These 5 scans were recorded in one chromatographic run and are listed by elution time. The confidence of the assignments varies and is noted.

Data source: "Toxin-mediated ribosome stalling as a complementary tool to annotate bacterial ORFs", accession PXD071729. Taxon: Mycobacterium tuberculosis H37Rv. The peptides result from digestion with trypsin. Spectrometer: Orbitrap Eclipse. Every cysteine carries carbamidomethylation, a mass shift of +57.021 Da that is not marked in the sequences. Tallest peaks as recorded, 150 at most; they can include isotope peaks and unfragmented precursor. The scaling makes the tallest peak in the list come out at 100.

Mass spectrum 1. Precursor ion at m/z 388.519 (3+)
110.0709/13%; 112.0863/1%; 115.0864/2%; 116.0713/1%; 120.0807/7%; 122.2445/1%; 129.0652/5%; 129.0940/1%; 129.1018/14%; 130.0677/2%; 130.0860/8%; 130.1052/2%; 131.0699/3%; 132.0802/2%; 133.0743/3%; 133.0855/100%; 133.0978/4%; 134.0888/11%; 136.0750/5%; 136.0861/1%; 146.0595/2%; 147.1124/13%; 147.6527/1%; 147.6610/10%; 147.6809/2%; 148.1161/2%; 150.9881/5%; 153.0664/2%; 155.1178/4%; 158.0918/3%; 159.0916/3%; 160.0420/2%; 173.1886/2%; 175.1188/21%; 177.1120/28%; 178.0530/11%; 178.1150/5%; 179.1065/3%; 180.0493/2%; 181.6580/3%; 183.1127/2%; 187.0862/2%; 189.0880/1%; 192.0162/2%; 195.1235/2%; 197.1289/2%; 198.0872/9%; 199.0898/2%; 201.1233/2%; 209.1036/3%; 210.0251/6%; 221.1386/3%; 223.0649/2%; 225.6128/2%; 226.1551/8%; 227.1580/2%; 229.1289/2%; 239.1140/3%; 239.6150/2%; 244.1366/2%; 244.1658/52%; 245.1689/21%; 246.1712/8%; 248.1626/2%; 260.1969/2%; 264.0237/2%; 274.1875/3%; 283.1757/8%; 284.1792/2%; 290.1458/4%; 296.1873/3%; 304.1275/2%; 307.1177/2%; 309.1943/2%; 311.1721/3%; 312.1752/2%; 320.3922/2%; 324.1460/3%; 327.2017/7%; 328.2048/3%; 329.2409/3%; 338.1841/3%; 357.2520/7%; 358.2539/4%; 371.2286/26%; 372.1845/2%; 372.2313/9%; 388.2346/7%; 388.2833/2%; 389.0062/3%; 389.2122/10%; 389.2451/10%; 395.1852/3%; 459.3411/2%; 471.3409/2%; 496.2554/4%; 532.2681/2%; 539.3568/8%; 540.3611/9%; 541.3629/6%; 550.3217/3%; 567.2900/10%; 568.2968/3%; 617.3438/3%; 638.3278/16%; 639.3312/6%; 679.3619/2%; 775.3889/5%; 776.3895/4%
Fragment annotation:
mz,ion
110.0709,immonium H
112.0863,immonium R-NH3
136.0750,immonium Y
158.0918,y1-NH3
159.0916,immonium W
175.1188,y1
338.1841,y2
496.2554,y4
567.2900,y5
568.2968,y5 iso1
638.3278,y6
639.3312,y6 iso1
775.3889,y7
776.3895,y7 iso1
Ranking:
1. MAWHAAGTYR 0.90

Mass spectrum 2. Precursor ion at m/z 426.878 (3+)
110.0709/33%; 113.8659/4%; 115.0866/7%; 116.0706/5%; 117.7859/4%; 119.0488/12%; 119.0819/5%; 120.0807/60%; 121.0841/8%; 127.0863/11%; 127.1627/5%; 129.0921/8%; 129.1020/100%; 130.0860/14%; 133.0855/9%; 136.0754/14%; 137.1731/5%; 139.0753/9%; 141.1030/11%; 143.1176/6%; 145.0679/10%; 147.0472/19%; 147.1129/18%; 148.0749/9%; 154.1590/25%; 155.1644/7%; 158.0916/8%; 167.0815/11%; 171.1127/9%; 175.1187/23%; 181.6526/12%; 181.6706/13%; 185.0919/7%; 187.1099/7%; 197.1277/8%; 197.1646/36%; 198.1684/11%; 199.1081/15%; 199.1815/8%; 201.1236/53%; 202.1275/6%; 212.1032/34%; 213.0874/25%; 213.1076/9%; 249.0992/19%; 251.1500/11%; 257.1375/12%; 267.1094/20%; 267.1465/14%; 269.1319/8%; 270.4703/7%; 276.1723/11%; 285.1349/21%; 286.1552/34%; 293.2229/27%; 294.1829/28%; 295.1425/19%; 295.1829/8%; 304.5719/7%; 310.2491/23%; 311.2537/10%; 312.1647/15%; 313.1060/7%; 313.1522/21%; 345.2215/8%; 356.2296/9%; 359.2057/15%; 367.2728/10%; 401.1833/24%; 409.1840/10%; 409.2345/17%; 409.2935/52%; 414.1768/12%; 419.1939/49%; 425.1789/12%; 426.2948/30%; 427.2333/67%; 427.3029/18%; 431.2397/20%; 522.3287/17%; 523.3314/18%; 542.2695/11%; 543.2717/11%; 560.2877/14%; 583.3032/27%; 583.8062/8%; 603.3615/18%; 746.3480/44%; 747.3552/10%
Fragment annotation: -
Ranking: no reliable match

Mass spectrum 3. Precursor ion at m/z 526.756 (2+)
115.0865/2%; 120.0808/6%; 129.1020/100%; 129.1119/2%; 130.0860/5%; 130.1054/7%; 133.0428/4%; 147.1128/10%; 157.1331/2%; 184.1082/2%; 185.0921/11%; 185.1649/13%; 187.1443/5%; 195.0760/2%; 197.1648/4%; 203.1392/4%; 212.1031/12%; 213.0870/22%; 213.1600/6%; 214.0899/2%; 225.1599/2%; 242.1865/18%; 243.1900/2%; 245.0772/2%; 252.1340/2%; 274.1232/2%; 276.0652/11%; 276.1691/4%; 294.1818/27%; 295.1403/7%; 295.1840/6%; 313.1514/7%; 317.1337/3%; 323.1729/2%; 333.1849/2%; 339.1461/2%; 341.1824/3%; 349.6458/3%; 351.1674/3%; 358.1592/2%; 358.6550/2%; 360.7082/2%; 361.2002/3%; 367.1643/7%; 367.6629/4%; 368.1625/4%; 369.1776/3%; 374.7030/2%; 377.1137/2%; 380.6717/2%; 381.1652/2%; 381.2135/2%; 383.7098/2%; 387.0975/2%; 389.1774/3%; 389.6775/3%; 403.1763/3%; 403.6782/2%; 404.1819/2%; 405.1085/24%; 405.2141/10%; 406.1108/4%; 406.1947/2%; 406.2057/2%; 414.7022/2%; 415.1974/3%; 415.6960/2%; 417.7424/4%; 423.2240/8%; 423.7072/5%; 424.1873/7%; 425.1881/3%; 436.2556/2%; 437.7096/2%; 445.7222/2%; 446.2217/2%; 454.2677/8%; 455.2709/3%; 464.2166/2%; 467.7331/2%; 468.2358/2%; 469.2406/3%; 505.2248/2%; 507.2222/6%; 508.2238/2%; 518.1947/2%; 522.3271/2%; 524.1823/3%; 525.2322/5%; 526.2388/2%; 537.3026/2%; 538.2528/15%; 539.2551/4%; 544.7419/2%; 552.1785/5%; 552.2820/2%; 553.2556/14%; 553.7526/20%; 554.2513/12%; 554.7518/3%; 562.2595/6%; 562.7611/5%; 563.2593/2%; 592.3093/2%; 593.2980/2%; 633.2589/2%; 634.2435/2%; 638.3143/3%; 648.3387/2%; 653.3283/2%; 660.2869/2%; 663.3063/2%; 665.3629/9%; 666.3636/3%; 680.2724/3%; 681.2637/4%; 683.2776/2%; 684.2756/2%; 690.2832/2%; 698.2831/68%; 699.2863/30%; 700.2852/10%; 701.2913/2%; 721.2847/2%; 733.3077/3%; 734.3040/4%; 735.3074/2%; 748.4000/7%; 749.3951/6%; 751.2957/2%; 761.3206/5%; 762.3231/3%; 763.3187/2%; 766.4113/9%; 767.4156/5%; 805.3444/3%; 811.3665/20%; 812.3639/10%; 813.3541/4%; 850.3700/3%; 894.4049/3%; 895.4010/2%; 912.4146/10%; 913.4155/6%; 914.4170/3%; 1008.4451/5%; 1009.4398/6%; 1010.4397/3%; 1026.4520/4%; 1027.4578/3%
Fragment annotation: -
Ranking: unidentified

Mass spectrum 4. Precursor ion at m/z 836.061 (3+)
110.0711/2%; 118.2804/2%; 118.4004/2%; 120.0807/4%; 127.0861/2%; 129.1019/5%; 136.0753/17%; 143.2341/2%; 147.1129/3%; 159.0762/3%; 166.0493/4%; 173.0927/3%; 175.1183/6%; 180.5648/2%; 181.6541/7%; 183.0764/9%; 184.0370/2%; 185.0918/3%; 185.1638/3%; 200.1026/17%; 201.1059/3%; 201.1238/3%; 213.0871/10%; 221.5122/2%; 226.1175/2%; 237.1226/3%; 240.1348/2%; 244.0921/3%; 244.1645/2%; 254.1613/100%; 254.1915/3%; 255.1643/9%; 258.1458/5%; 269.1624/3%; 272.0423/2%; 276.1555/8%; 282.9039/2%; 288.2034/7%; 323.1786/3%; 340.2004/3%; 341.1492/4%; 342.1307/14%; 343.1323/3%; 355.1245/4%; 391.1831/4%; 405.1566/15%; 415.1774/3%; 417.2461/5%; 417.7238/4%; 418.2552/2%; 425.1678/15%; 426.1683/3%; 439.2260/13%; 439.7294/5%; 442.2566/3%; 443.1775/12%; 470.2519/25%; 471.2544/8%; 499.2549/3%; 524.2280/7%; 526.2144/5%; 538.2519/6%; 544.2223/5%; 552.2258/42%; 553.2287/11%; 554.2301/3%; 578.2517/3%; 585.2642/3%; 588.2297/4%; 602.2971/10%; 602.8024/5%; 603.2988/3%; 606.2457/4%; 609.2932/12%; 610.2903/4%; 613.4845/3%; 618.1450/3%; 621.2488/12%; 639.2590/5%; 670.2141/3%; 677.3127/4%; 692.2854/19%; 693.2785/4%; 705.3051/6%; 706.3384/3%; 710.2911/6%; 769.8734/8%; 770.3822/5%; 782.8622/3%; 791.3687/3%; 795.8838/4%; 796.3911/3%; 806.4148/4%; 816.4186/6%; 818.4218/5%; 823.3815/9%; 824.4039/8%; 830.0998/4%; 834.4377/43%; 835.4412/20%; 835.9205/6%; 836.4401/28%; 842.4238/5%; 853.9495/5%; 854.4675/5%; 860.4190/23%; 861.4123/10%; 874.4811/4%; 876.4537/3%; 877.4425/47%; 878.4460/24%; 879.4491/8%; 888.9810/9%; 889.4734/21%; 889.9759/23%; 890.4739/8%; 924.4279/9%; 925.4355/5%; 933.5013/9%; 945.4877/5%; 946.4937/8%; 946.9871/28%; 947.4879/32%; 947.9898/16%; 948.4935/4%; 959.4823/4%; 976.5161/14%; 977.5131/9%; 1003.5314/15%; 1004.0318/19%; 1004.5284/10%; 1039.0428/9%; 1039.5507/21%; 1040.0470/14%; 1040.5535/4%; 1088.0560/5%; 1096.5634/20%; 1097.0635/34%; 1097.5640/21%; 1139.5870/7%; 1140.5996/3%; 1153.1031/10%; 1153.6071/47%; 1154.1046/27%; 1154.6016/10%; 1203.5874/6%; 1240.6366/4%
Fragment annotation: -
Ranking: none found

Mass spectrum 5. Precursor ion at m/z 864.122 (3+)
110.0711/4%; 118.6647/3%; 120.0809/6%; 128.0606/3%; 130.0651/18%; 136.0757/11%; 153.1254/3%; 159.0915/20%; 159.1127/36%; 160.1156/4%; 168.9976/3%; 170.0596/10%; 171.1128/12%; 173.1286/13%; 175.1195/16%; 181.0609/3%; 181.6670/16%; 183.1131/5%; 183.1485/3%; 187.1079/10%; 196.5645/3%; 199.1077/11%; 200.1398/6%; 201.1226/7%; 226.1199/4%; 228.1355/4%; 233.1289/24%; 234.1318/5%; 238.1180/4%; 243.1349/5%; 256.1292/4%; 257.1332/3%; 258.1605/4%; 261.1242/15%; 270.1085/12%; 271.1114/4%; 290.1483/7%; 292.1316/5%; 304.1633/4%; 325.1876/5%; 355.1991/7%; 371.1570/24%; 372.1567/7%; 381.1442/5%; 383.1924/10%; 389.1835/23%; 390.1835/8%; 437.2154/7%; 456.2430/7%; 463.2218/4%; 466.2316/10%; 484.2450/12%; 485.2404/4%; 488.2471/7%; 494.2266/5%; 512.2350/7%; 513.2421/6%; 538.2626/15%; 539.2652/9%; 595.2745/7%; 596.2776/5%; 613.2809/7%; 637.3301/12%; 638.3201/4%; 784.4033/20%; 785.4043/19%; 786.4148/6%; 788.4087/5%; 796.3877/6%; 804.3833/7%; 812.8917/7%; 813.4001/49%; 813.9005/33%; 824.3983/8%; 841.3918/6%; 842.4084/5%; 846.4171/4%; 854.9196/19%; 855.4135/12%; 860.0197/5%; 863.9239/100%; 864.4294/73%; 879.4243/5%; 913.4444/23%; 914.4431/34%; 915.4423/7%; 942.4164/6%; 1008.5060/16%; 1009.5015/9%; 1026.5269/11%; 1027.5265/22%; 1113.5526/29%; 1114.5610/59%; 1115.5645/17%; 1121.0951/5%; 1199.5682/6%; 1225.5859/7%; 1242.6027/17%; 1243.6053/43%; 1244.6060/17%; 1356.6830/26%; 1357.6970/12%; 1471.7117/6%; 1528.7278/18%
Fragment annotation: -
Ranking: no confident match
A peptide near this m/z would explain some peaks: TPGDLESLEFVTFDR (2+), giving y1 175.1195, b2 199.1077, b3 256.1292, y2 290.1483, b4 371.1570, y3 437.2154, y4 538.2626, b6 613.2809, y5 637.3301, y6 784.4033, b8 813.4001, y7 913.4444, y8 1026.5269, y9 1113.5526, y10 1242.6027